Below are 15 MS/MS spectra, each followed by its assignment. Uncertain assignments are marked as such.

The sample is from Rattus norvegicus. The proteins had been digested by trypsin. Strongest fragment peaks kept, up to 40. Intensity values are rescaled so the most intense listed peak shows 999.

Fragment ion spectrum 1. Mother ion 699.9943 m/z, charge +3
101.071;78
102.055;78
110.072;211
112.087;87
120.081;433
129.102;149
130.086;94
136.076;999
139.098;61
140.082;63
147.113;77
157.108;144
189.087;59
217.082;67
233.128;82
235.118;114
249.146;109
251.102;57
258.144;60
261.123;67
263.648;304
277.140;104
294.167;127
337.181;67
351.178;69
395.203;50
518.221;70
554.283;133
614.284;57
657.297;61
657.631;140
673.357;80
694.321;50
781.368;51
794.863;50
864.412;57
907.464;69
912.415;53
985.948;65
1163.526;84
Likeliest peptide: RHPYFYAPELLYYAEK plus a calcium ion in place of two protons (+37.947 Da), site not determined (0.40)
Precursor neutral mass: 2096.961 Da
Assigned peaks: 136.08 Y immonium, 120.08 F immonium, 110.07 H immonium, 129.10 y1-H2O+, 554.28 b4+, 294.17 b2+, 235.12 internal HP, 277.14 b2-NH3+, 130.09 y1-NH3+, 112.09 R-NH3 immonium, 1163.53 y9+, 233.13 internal PY-CO, 102.06 E immonium, 147.11 y1+, 351.18 b5++, 261.12 internal PY, 258.14 y2-H2O+, 864.41 b6+, 794.86 b12++, 694.32 parent-NH3+++

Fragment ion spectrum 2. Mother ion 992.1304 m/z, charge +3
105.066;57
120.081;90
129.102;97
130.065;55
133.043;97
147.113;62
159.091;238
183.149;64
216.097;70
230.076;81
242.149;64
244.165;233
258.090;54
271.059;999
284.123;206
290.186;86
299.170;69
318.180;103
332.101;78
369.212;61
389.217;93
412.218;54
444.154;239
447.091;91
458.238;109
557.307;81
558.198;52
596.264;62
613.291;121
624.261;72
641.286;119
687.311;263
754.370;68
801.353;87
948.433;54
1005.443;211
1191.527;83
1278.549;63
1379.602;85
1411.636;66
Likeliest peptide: [Carbamidomethyl]-GDSGGPLIC[Carbamidomethyl]NGVLQGITSWGFNPC[Carbamidomethyl]GEPK (0.30); else GD[Carbamidomethyl]SGGPLIC[Carbamidomethyl]NGVLQGITSWGFNPC[Carbamidomethyl]GEPK (0.05)
Precursor neutral mass: 2973.369 Da
Assigned peaks for the first candidate: 687.31 y6+, 444.15 internal PC[Carbamidomethyl]GE, 159.09 W immonium, 244.17 y2+, 1005.44 y9+, 284.12 internal GEP, 613.29 a7+, 641.29 b7+, 133.04 C(cam) immonium, 129.10 y1-H2O+, 120.08 F immonium, 801.35 y7+, 1379.60 y12+, 1191.53 y10+, 230.08 b2+, 332.10 internal C[Carbamidomethyl]NG, 299.17 internal LQG, 754.37 b8+, 1278.55 y11+, 147.11 y1+, 596.26 y10++, 412.22 y4-H2O+

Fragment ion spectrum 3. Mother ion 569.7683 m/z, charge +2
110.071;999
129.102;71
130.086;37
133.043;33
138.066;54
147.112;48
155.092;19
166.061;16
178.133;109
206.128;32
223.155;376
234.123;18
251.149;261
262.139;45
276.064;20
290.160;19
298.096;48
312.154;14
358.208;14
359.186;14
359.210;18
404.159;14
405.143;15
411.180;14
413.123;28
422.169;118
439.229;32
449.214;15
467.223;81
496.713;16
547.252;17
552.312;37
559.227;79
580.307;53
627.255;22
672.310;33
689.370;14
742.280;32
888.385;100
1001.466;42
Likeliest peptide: HLSELHC[Carbamidomethyl]DK (0.99)
Intensity explained: 87%
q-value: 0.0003
Precursor neutral mass: 1137.522 Da
Peptide ends: one end was not made by the enzyme
Residues the ladder does not order: S3-E4
Assigned peaks: 110.07 H immonium, 223.16 a2+, 251.15 b2+, 422.17 y3+, 888.39 y7+, 467.22 b4+, 559.23 y4+, 129.10 y1-H2O+, 580.31 b5+, 298.10 internal HC[Carbamidomethyl], 147.11 y1+, 262.14 y2+, 1001.47 y8+, 552.31 a5+, 130.09 y1-NH3+, 133.04 C(cam) immonium, 672.31 y5+, 439.23 a4+, 413.12 internal HC[Carbamidomethyl]D, 276.06 internal C[Carbamidomethyl]D, 496.71 b8++, 449.21 b4-H2O+, 405.14 y3-NH3+, 359.19 b6++, 411.18 internal LHC[Carbamidomethyl], 404.16 y3-H2O+

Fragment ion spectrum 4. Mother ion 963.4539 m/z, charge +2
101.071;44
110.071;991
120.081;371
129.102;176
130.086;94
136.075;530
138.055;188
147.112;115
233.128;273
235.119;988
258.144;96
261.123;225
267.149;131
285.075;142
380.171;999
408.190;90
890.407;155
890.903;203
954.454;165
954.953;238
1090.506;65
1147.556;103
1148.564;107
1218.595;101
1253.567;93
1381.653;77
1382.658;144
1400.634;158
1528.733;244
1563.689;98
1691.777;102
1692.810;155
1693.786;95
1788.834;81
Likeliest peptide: HPYFYAPELLYYAEK + a sodium ion in place of a proton (+21.982 Da) (site open) (0.90)
Taxon: Rattus norvegicus
Precursor neutral mass: 1924.893 Da
Assigned peaks: 380.17 b3-H2O+, 110.07 H immonium, 235.12 b2+, 136.08 Y immonium, 120.08 F immonium, 233.13 internal PY-CO, 1528.73 y12+, 954.95 parent-NH3++, 261.12 internal PY, 890.90 b14++ iso1, 129.10 y1-H2O+, 954.45 parent-H2O++, 890.41 b14++, 147.11 y1+, 1148.56 y9+ iso1, 1147.56 y9+, 1691.78 y13+, 1218.60 y10+, 258.14 y2-H2O+, 130.09 y1-NH3+, 1253.57 b10+, 408.19 internal PYF, 1788.83 y14+, 1381.65 y11+

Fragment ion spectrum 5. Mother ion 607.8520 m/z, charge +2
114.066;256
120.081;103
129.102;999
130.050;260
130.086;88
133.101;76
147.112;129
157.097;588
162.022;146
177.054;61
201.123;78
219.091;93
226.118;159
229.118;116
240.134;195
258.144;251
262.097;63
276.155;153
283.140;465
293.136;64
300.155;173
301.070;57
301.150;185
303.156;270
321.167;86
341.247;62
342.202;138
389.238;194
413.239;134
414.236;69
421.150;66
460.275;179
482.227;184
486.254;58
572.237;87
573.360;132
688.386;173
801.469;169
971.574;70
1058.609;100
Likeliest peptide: [Carbamyl]-LSGLLDLALEK (0.90)
Intensity explained: 68%
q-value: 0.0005
Precursor neutral mass: 1213.689 Da
Residues the ladder does not order: none
Assigned peaks: 129.10 a1+, 157.10 b1+, 283.14 b3-H2O+, 258.14 y2-H2O+, 389.24 y3+, 301.15 b3+, 460.28 y4+, 300.16 internal DLA, 688.39 y6+, 801.47 y7+, 226.12 b2-H2O+, 276.16 y2+, 342.20 internal LLD, 413.24 internal LDLA, 573.36 y5+, 147.11 y1+, 229.12 internal LD, 1058.61 y10+, 130.09 y1-NH3+, 201.12 internal LD-CO, 971.57 y9+, 414.24 b4+

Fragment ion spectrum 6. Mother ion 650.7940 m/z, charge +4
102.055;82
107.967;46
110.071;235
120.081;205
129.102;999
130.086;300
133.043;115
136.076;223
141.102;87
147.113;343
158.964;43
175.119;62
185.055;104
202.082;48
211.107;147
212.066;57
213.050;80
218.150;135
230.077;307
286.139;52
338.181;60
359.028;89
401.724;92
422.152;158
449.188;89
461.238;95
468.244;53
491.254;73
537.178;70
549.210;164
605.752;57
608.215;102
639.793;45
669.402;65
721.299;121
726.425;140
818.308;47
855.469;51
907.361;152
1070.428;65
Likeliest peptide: IN[Ammonia-loss]KEC[Carbamidomethyl]C[Carbamidomethyl]HGDLLEC[Carbamidomethyl]ADDRAELAK (0.40)
Precursor neutral mass: 2599.147 Da
Assigned peaks: 129.10 y1-H2O+, 147.11 y1+, 130.09 y1-NH3+, 110.07 H immonium, 549.21 b9++, 907.36 b7-H2O+, 211.11 b2+, 218.15 y2+, 133.04 C(cam) immonium, 401.72 y7++, 102.06 E immonium, 669.40 y6-H2O+, 605.75 b10++, 468.24 b4+, 286.14 internal GDL

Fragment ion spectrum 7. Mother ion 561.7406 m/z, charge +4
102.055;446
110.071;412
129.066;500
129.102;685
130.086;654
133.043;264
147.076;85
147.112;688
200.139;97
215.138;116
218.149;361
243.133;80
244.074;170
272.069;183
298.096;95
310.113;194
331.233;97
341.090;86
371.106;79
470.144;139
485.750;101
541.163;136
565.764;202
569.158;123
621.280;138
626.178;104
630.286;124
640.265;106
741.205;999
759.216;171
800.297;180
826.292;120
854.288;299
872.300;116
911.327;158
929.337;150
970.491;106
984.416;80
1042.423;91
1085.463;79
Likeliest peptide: EC[Carbamidomethyl]C[Carbamidomethyl]HGDLLEC[Carbamidomethyl]AD[Dehydrated]DRAELAK (0.15); else EC[Carbamidomethyl]C[Carbamidomethyl]HGDLLEC[Carbamidomethyl]ADD[Dehydrated]RAELAK (0.15)
Precursor neutral mass: 2242.933 Da
Assigned peaks for the first candidate: 741.21 b6-H2O+, 147.11 y1+, 129.10 y1-H2O+, 130.09 y1-NH3+, 102.06 a1+, 110.07 H immonium, 218.15 y2+, 854.29 b7-H2O+, 133.04 C(cam) immonium, 565.76 y10++, 310.11 internal HGD, 272.07 b2-H2O+, 759.22 b6+, 470.14 internal C[Carbamidomethyl]HGD, 621.28 y11-H2O++, 630.29 y11++, 569.16 b4-H2O+, 215.14 internal LE-CO, 872.30 b7+, 970.49 y9+, 626.18 b5-H2O+, 485.75 y9++, 331.23 y3+, 200.14 y2-H2O+, 298.10 internal C[Carbamidomethyl]H, 243.13 internal LE, 371.11 b6-H2O++

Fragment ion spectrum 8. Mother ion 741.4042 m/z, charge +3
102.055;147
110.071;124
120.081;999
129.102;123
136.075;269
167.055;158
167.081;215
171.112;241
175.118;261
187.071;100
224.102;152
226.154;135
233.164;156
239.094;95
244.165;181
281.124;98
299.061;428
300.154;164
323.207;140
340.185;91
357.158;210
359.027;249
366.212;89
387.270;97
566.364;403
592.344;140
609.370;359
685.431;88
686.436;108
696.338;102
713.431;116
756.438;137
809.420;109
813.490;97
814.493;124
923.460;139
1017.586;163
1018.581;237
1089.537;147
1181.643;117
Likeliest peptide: C[Carbamidomethyl]PVPELLGGPSVFIFPPK[Carbamyl]PK (0.40)
Precursor neutral mass: 2221.191 Da
Assigned peaks: 120.08 F immonium, 609.37 y5+, 357.16 b3+, 244.17 y2+, 1089.54 b11-H2O+, 102.06 E immonium, 592.34 y5-NH3+, 923.46 b9+, 756.44 y6+, 226.15 y2-H2O+, 129.10 y1-H2O+, 809.42 b7+, 696.34 b6+, 340.19 internal PEL, 366.21 internal PPK[Carbamyl]

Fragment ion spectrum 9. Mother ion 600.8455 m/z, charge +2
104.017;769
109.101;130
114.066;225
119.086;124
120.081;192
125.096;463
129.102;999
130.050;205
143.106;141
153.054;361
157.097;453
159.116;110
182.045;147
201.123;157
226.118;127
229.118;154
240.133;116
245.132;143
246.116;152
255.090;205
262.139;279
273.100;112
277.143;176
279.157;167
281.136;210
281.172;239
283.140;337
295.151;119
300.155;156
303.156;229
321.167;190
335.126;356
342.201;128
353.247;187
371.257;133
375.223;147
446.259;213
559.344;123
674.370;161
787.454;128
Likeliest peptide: [Carbamyl]-LSGLLDLALDK (0.85)
Intensity explained: 35%
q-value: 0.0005
Precursor neutral mass: 1199.676 Da
Residues the ladder does not order: S2-L4, D10-K11
Assigned peaks: 129.10 a1+, 157.10 b1+, 283.14 b3-H2O+, 262.14 y2+, 446.26 y4+, 674.37 y6+, 300.16 internal DLA, 375.22 y3+, 342.20 internal LLD, 787.45 y7+, 226.12 b2-H2O+, 559.34 y5+

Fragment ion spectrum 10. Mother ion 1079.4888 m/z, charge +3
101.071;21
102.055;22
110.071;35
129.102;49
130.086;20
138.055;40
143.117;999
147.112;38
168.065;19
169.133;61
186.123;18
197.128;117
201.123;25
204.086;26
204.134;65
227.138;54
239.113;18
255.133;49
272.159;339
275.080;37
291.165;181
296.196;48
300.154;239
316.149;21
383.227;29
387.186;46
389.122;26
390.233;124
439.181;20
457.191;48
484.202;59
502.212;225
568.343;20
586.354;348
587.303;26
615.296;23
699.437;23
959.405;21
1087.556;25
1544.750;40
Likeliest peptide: [Carbamidomethyl]-LESDISAQTEYC[Carbamidomethyl]HTPC[Carbamidomethyl]TVNC[Carbamidomethyl]NIPVVSGK (0.35)
Precursor neutral mass: 3235.445 Da
Assigned peaks: 143.12 a1+, 586.35 y6+, 272.16 a2+, 300.15 b2+, 502.21 b4+, 291.17 y3+, 390.23 y4+, 197.13 internal PV, 204.13 y2+, 169.13 internal PV-CO, 484.20 b4-H2O+, 129.10 y1-H2O+, 296.20 internal PVV, 387.19 b3+, 1544.75 y14+, 147.11 y1+, 275.08 internal NC[Carbamidomethyl], 110.07 H immonium, 383.23 internal PVVS, 389.12 internal NC[Carbamidomethyl]N, 587.30 a5+, 1087.56 y10+, 201.12 internal IS, 615.30 b5+, 699.44 y7+, 102.06 E immonium, 101.07 Q immonium, 316.15 internal SDI, 130.09 y1-NH3+, 568.34 y6-H2O+, 186.12 y2-H2O+, 239.11 internal HT

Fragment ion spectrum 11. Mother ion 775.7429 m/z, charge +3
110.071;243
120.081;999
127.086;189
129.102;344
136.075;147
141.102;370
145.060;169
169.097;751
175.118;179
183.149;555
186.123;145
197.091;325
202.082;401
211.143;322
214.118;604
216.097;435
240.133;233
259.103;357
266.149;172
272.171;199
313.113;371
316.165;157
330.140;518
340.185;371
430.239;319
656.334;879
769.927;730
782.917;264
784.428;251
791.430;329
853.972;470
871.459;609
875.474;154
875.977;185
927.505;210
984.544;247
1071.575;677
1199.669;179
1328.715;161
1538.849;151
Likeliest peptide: no confident match
Precursor neutral mass: 2324.207 Da

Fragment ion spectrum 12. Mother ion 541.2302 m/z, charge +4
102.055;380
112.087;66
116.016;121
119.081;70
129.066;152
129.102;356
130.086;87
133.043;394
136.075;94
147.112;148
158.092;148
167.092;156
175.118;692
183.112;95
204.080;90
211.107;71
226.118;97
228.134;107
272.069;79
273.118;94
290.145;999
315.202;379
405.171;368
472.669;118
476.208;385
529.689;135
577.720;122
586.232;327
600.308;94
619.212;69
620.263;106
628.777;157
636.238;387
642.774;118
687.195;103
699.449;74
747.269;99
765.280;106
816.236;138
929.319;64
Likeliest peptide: [Carbamidomethyl]-INKEC[Carbamidomethyl]C[Carbamidomethyl]HGDLLEC[Carbamidomethyl]ADDR (0.25); else INKEC[Carbamidomethyl]C[Carbamidomethyl]H[Carbamidomethyl]GDLLEC[Carbamidomethyl]ADDR (0.25); else INKE[Carbamidomethyl]C[Carbamidomethyl]C[Carbamidomethyl]HGDLLEC[Carbamidomethyl]ADDR (0.05); else INK[Carbamidomethyl]EC[Carbamidomethyl]C[Carbamidomethyl]HGDLLEC[Carbamidomethyl]ADDR (0.05)
Precursor neutral mass: 2160.892 Da
Assigned peaks for the first candidate: 290.15 y2+, 175.12 y1+, 133.04 C(cam) immonium, 636.24 y5+, 476.21 y4+, 102.06 E immonium, 405.17 y3+, 586.23 b9++, 158.09 y1-NH3+, 577.72 b9-NH3++, 642.77 b10++, 765.28 y6+, 747.27 y6-H2O+, 273.12 y2-NH3+, 619.21 y5-NH3+, 112.09 R-NH3 immonium

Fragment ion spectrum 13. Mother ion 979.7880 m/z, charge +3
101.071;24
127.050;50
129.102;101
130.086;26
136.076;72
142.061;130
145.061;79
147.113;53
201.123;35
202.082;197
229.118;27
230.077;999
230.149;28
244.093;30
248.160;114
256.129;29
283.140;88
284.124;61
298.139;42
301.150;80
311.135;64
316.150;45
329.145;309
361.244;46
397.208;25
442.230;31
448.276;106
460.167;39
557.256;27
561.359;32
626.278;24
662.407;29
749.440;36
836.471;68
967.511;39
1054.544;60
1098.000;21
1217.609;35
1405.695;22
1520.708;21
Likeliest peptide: [Carbamidomethyl]-DGVLDSVTDQDSKDSTYSMSSTLSLTK (0.70)
Precursor neutral mass: 2936.342 Da
Assigned peaks: 230.08 b2+, 329.15 b3+, 202.08 a2+, 248.16 y2+, 448.28 y4+, 129.10 y1-H2O+, 301.15 a3+, 145.06 a1+, 136.08 Y immonium, 836.47 y8+, 311.14 b3-H2O+, 1054.54 y10+, 147.11 y1+, 361.24 y3+, 316.15 internal LDS, 298.14 internal LDS-H2O, 460.17 internal TDQD, 967.51 y9+, 749.44 y7+, 1217.61 y11+, 201.12 internal VT, 561.36 y5+, 442.23 b4+, 244.09 internal DQ, 662.41 y6+, 230.15 y2-H2O+, 229.12 internal LD, 557.26 b5+, 130.09 y1-NH3+, 626.28 b6-H2O+, 101.07 Q immonium, 1405.70 y13+, 1520.71 y14+, 1098.00 y20++

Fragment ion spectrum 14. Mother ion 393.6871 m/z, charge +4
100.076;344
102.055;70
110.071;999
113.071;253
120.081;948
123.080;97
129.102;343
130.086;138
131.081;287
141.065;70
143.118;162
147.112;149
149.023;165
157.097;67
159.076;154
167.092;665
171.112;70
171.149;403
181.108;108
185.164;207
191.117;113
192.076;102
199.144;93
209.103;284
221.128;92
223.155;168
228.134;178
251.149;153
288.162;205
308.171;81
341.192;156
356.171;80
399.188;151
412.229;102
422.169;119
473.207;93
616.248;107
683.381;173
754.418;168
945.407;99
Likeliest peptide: GTFAHLSELH[Carbamidomethyl]C[Carbamidomethyl]DK (0.90)
Intensity explained: 55%
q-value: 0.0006
Precursor neutral mass: 1570.719 Da
Residues the ladder does not order: G1-T2, F3-A4, H5-L6, S7-L9, C11-D12
Assigned peaks: 110.07 H immonium, 120.08 F immonium, 129.10 y1-H2O+, 131.08 a2+, 209.10 internal AH, 223.16 internal HL-CO, 159.08 b2+, 251.15 internal HL, 399.19 y9+++, 147.11 y1+, 130.09 y1-NH3+, 422.17 y3+, 181.11 internal AH-CO, 616.25 y4+, 945.41 y7+, 473.21 y7++, 308.17 internal LH[Carbamidomethyl], 356.17 internal FAH, 102.06 E immonium, 141.07 b2-H2O+

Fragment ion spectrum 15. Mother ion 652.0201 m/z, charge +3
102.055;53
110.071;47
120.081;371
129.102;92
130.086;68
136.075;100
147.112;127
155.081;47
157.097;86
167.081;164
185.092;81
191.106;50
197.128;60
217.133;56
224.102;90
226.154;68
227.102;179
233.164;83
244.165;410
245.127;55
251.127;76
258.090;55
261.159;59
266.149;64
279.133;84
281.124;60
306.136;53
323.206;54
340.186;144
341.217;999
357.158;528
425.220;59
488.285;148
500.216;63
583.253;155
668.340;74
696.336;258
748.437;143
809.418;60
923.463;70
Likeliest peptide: C[Carbamidomethyl]PVPELLGGPSVFIFPPK (0.99)
Intensity explained: 86%
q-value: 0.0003
Precursor neutral mass: 1953.038 Da
Residues the ladder does not order: C1-P2, P4-E5, P10-V12, F13-I14
Assigned peaks: 341.22 y3+, 357.16 b3+, 244.17 y2+, 120.08 F immonium, 696.34 b6+, 227.10 internal PE, 167.08 internal PS-H2O, 583.25 b5+, 488.29 y4+, 340.19 internal PEL, 748.44 y6+, 147.11 y1+, 129.10 y1-H2O+, 157.10 internal PS-CO, 233.16 internal FI-CO, 185.09 internal PS, 668.34 a6+, 923.46 b9+, 130.09 y1-NH3+, 226.15 y2-H2O+, 197.13 internal PV, 809.42 b7+, 261.16 internal FI, 217.13 internal FP-CO, 258.09 b2+, 245.13 internal FP, 323.21 y3-H2O+, 102.06 E immonium, 155.08 internal GP